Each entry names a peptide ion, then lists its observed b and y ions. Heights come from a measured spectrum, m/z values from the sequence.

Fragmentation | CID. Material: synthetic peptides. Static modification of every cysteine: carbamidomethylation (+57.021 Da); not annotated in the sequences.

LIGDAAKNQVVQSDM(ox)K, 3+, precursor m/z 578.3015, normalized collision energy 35
227.175 (5%) <b2>
294.148 (2%) <y2>
362.171 (2%) <y6^2+>
399.224 (1%) <b4>
456.251 (3%) <b9^2+>
470.261 (3%) <b5>
496.207 (5%) <y4>
505.785 (8%) <b10^2+>
541.298 (3%) <b6>
555.319 (6%) <b11^2+>
596.803 (1%) <y10^2+>
619.349 (4%) <b12^2+>
624.266 (7%) <y5>
632.322 (4%) <y11^2+>
662.865 (1%) <b13^2+>
667.840 (5%) <y12^2+>
720.378 (2%) <b14^2+>
723.334 (13%) <y6>
725.354 (3%) <y13^2+>
753.865 (100%) <y14^2+>
810.406 (3%) <y15^2+>
822.403 (2%) <y7>
911.495 (2%) <b9>
1010.563 (2%) <b10>

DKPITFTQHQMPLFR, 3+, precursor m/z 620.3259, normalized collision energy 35
227.637 (3%) <b4^2+>
244.129 (3%) <b2>
464.745 (5%) <y7^2+>
466.248 (2%) <b8^2+>
532.324 (9%) <y4>
534.777 (2%) <b9^2+>
579.298 (3%) <y9^2+>
598.807 (5%) <b10^2+>
652.832 (6%) <y10^2+>
663.365 (6%) <y5>
664.327 (6%) <b11^2+>
703.356 (15%) <y11^2+>
759.898 (6%) <y12^2+>
791.423 (5%) <y6>
808.424 (100%) <y13^2+>
928.482 (3%) <y7>

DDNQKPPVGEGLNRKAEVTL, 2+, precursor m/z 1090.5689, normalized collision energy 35
345.104 (2%) <b3>
473.163 (9%) <b4>
601.258 (2%) <b5>
660.393 (2%) <y6>
698.310 (3%) <b6>
741.917 (1%) <y14^2+>
790.444 (17%) <y15^2+>
816.494 (4%) <y7>
824.924 (6%) <b15^2+>
854.491 (11%) <y16^2+>
860.442 (8%) <b16^2+>
894.432 (5%) <b8>
918.521 (3%) <y17^2+>
924.964 (20%) <b17^2+>
930.537 (3%) <y8>
951.453 (2%) <b9>
974.498 (46%) <b18^2+>
975.542 (100%) <y18^2+>
1025.022 (25%) <b19^2+>
1033.055 (63%) <y19^2+>
1043.621 (1%) <y9>
1080.496 (3%) <b10>
1100.642 (15%) <y10>
1229.685 (2%) <y11>
1250.601 (2%) <b12>
1286.706 (13%) <y12>
1364.644 (1%) <b13>
1385.775 (1%) <y13>
1482.828 (9%) <y14>
1520.745 (2%) <b14>
1579.880 (92%) <y15>

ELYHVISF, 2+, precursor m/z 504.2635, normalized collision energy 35
166.086 (31%) <y1>
243.134 (2%) <b2>
253.118 (100%) <y2>
366.202 (3%) <y3>
421.724 (6%) <b7^2+>
465.271 (2%) <y4>
543.256 (1%) <b4>
602.330 (1%) <y5>
642.325 (3%) <b5>
755.409 (43%) <b6>
765.393 (4%) <y6>
842.441 (19%) <b7>

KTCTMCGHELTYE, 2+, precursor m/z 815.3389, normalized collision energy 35
311.124 (5%) <y2>
390.181 (1%) <b3>
412.171 (3%) <y3>
488.694 (6%) <b8^2+>
504.708 (1%) <y8^2+>
525.255 (2%) <y4>
553.215 (10%) <b9^2+>
609.757 (9%) <b10^2+>
620.752 (2%) <y10^2+>
622.269 (4%) <b5>
654.298 (4%) <y5>
660.281 (29%) <b11^2+>
741.812 (100%) <b12^2+>
751.291 (11%) <y12^2+>
782.299 (10%) <b6>
791.357 (1%) <y6>
839.321 (2%) <b7>
848.378 (4%) <y7>
976.380 (11%) <b8>
1008.409 (4%) <y8>
1105.422 (10%) <b9>
1139.450 (2%) <y9>
1218.506 (15%) <b10>
1240.497 (3%) <y10>
1319.554 (6%) <b11>
1400.528 (2%) <y11>
1501.576 (3%) <y12>